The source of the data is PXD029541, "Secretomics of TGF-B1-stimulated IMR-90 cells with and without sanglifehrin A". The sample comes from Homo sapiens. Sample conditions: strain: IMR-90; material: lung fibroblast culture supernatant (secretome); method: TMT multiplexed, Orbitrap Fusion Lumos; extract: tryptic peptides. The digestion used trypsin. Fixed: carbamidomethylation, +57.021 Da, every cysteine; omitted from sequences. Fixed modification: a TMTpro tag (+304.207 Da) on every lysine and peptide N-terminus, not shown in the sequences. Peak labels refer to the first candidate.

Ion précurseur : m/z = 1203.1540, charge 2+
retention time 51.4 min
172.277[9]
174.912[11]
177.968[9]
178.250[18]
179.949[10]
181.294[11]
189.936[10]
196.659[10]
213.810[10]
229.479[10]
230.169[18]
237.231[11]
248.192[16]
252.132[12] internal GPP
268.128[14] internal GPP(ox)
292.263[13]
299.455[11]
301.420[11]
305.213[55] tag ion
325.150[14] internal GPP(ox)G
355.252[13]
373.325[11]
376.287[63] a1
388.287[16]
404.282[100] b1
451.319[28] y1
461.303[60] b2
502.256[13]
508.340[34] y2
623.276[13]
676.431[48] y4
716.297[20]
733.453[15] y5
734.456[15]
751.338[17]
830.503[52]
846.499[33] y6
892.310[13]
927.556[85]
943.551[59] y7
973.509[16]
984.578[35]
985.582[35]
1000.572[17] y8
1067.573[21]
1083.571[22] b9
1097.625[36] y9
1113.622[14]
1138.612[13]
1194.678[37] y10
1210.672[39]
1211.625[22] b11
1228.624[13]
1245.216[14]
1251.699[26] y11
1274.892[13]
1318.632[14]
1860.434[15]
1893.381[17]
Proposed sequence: VGPP(ox)GPSGNAGPPGPP(ox)GPAGK (40%); or VGPP(ox)GPSGNAGPP(ox)GPPGPAGK (20%); or something unlisted (40%)
These differ only in where the modification sits.
Measured neutral mass: 2404.293 Da